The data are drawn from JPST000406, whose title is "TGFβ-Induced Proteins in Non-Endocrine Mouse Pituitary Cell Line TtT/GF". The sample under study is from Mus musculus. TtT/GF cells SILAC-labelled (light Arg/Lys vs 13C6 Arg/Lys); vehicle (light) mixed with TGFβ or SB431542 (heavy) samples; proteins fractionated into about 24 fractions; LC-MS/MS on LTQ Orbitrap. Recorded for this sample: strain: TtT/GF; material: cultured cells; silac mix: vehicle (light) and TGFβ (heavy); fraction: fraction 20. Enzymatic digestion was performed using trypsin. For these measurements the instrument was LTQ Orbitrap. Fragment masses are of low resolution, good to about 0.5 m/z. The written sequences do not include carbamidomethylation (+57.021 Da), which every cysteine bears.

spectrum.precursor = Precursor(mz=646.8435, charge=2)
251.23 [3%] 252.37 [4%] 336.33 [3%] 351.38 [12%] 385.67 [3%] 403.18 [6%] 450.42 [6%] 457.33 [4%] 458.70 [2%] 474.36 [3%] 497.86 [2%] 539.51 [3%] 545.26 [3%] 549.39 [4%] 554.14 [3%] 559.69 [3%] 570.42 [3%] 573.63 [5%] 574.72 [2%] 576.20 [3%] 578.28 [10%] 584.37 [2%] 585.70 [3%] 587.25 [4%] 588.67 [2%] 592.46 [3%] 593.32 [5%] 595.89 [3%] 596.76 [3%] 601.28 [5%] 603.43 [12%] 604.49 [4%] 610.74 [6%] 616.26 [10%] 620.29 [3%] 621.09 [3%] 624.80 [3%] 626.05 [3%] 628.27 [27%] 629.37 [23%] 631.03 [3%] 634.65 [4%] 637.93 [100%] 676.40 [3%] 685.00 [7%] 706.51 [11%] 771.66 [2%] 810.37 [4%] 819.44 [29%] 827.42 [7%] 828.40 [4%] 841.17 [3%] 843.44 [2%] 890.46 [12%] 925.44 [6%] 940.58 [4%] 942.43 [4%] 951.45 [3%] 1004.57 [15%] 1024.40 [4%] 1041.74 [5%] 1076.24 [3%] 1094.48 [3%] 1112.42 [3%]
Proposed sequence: CQNALQQVVAR[Label:13C(6)]
How sure: high
Formula: C46[13C]6H91N19O17S
Monoisotopic mass: 1291.6762 Da
Precursor error: -2.9 ppm
Bond coverage: 8 of 10
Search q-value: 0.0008
Protein match: Glutamine--fructose-6-phosphate aminotransferase [isomerizing] 1 (Gfpt1, P47856)
Protein positions: 618-628
Neutral mass: 1291.672 Da
Fragment matches: y2 at 252.37 | y3 at 351.38 | b3 at 403.18 | y4 at 450.42 | b4-NH3 at 457.33 | b4 at 474.36 | y5 at 578.28 | b5 at 587.25 | parent-H2O^2 at 637.93 | y6 at 706.51 | y7 at 819.44 | b7 at 843.44 | y8 at 890.46 | b8-NH3 at 925.44 | b8 at 942.43 | y9 at 1004.57 | b9 at 1041.74 | b10-H2O at 1094.48